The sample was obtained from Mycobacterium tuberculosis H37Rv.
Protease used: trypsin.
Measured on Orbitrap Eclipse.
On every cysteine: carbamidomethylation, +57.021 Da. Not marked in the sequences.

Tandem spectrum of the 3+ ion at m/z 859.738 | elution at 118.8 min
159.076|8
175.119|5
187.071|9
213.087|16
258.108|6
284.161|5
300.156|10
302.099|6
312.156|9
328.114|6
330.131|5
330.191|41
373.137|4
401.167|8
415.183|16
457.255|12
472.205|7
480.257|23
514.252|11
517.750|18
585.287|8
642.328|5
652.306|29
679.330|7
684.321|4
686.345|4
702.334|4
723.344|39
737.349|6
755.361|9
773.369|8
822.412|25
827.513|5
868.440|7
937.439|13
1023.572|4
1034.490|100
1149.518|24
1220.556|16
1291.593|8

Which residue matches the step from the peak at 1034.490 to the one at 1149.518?
The spacing of 115.028 matches aspartate (D), whose residue mass is 115.027.

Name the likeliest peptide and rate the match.
1. DAIDVATSLVDDAAADPDVAGDAFSR, 99%

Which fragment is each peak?
y(10) 1034.49, y(7) 723.34, y(6) 652.31, y(8) 822.41, y(11) 1149.52, y(4) 480.26, y(10)^2 517.75, b(4) 415.18, y(12) 1220.56, int. DP 213.09, y(9) 937.44, b(5) 514.25, b(3) 300.16, b(8)-H2O 755.36, b(2) 187.07, int. PDV 312.16, int. VDDA 401.17, b(6) 585.29, a(2) 159.08, b(8) 773.37, y(13) 1291.59, b(9)-H2O 868.44, int. DDA 302.10, int. DAA 258.11, int. DPD 328.11, int. VDD 330.13, y(1) 175.12, int. DDAA 373.14

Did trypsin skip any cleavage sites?
No.

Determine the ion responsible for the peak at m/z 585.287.
The peak at m/z 585.287 belongs to b(6), i.e. the first 6 residues (DAIDVA), charge 1+.